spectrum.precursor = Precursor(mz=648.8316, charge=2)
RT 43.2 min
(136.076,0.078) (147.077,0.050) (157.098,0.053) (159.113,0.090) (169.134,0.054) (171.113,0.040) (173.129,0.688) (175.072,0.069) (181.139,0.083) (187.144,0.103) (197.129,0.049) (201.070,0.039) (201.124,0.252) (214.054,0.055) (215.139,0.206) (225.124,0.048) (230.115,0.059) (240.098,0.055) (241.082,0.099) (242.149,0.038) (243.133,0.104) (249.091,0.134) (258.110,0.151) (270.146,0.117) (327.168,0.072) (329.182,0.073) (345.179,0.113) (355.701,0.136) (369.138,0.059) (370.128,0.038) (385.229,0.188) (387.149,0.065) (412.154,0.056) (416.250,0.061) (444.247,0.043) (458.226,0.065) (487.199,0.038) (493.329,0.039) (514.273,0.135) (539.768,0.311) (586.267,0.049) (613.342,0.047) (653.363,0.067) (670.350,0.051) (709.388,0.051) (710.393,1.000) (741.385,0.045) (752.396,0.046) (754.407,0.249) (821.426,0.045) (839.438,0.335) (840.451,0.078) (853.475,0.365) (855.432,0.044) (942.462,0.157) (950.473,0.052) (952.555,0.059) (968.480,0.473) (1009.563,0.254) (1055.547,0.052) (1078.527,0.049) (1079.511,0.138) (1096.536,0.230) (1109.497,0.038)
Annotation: 181.139 y1 | 385.229 y3 | 514.273 y4 | 613.342 y5 | 710.393 y6 | 355.701 y6²⁺ | 839.438 y7 | 968.480 y8 | 1096.536 y9 | 201.124 b2 | 329.182 b3 | 458.226 b4 | 821.426 y7-H2O | 950.473 y8-H2O | 1078.527 y9-H2O | 1079.511 y9-NH3 | 539.768 y9-H2O²⁺ | 173.129 a2 | 169.134 PV-CO internal | 197.129 PV internal | 230.115 QE-CO internal | 240.098 QE-H2O internal | 242.149 LQ internal | 258.110 QE internal | 369.138 QEE-H2O internal | 387.149 QEE internal
First choice: SLQEEPVEGFR(+6) 99%
Modified residues: a heavy SILAC label on R11
Monoisotopic mass: 1295.6453 Da
Precursor error: +2.6 ppm
Backbone bonds with an ion: 8 of 10
From protein: Ubiquitin-conjugating enzyme E2 R2 (UBE2R2, Q712K3)
Residues: 19-29
Residues whose order the peaks leave open: S1-L2, G9-F10

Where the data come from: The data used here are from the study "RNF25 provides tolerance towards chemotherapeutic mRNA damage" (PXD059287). The sample derives from Homo sapiens. The proteins had been digested by trypsin. Mass spectrometer Q Exactive Plus, fragmentation HCD.